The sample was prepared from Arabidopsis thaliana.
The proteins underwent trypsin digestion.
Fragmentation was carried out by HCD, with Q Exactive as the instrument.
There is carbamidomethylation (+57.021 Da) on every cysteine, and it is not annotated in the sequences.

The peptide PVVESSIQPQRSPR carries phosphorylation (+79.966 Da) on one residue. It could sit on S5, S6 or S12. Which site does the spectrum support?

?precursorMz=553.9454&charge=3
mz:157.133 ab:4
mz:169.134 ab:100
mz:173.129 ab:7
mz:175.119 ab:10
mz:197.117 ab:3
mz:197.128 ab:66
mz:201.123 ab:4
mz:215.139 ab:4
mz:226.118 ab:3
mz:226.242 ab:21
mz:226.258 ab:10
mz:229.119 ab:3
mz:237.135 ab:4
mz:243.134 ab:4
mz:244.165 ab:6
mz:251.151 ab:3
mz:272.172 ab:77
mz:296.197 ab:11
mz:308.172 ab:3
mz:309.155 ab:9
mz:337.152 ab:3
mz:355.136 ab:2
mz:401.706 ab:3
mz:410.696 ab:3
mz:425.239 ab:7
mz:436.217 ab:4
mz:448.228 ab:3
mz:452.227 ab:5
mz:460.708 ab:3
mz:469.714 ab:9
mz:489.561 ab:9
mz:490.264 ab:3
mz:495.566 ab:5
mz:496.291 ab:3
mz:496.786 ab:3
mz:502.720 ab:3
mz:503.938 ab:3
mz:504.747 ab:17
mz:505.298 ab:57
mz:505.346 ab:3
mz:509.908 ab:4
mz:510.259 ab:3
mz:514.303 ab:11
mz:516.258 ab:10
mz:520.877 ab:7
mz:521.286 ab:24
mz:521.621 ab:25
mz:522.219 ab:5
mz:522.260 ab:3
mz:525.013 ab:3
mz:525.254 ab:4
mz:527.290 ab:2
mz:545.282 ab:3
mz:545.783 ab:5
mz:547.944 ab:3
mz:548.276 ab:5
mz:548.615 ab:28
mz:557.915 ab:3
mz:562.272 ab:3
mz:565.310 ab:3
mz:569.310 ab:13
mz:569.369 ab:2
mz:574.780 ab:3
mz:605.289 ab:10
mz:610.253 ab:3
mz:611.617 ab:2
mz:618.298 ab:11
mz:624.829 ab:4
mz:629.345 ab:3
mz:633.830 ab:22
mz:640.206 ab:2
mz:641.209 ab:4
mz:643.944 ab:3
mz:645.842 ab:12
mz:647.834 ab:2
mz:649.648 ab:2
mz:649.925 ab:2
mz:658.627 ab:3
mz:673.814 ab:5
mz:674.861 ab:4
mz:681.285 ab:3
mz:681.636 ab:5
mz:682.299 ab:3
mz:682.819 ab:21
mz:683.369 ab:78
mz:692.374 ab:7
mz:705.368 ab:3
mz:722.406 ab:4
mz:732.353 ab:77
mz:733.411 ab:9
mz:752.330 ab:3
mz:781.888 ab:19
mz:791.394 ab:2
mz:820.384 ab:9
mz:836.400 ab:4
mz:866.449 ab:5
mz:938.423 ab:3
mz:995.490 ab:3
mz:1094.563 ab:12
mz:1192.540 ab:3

So it is S12: PVVESSIQPQRS[Phospho]PR. Supporting ion data: y6^2 at 410.696 and y6 at 820.384. Fit: S12, not S6. Fits S12, not S5: y6^2 at 410.696, y9^2 at 574.780 and y6 at 820.384.

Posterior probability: 99%
Interpreted peaks: y1 at 175.119 | y2 at 272.172 | y6 at 820.384 | y6^2 at 410.696 | y9^2 at 574.780 | y10^2 at 618.298 | y11^2 at 682.819 | y12^2 at 732.353 | y13^2 at 781.888 | b2 at 197.128 | b3 at 296.197 | b4 at 425.239 | y6-H3PO4 at 722.406 | y8-H2O^2 at 522.260 | y10-H3PO4^2 at 569.310 | y11-H3PO4^2 at 633.830 | y11-H2O^2 at 673.814 | y12-H3PO4^2 at 683.369 | b12-H3PO4^2 at 645.842 | a2 at 169.134 | p-H3PO4^3 at 521.286 | p-H2O^3 at 547.944 | internal SI-CO at 173.129 | internal SI at 201.123 | internal QP at 226.118 | internal VE at 229.119 | p-H3PO4^3 13C at 521.621 | p-H2O^3 13C at 548.276